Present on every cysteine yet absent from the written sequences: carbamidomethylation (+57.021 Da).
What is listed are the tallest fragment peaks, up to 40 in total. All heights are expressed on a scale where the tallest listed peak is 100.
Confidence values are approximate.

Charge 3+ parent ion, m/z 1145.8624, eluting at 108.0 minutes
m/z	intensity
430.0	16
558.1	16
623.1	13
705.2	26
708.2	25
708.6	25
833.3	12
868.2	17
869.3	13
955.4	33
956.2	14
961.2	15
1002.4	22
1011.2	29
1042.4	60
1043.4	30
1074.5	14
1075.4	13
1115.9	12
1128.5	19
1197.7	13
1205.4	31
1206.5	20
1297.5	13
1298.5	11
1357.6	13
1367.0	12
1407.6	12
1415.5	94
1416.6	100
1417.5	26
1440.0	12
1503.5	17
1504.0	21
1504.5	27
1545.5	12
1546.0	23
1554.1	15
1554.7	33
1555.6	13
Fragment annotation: y(4) (430.0) | y(6) +GA (558.1) | y(7) +F (705.2) | y(8) +Y (868.2) | y(9) +S (955.4) | y(10) +S (1042.4) | y(11) +Y (1205.4) | y(13) +PL (1415.5) | y(13)^2 (708.2) | y(25)^2 (1407.6) | b(6) (623.1) | b(9) +PLQ (961.2) | b(10) +L (1074.5) | b(18)^2 (1011.2) | b(20)^2 +PL (1115.9) | b(21)^2 +Y (1197.7) | b(25)^2 (1440.0) | b(27)^2 +GA (1504.0) | b(28)^2 +T (1554.1) | b(8) or y(15)^2 (833.3) | b(18)-NH3^2 or b(18)-H2O^2 (1002.4) | b(24)-NH3^2 or b(24)-H2O^2 (1357.6) | b(28)-NH3^2 or b(28)-H2O^2 (1545.5) | y(9) isotope (956.2) | y(10) isotope (1043.4) | y(11) isotope (1206.5) | y(13) isotope (1416.6)
Top candidate: LEGHDAPLQLGFDDFDSYPLYSSYFGATPGR - 90%
Formula: C158H219N37O50 | Monoisotopic mass: 3434.5732 Da | Mass error: -2.3 ppm | Intensity explained: 74% | Precursor neutral mass: 3434.565 Da

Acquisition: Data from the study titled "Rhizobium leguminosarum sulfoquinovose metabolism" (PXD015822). Sample from Rhizobium cf. leguminosarum. The study examines how Rhizobium leguminosarum metabolises sulfoquinovose by comparing whole-cell proteomes of cultures grown with and without sulfoquinovose. Five biological replicates per growth condition were analysed by label-free quantification. Experimental condition: material: whole cell lysate; treatment: sulfoquinovose. Protein digestion was performed with trypsin. Note that the data were acquired on LTQ Orbitrap Elite with CID fragmentation. Fragment tolerance: 0.5 m/z.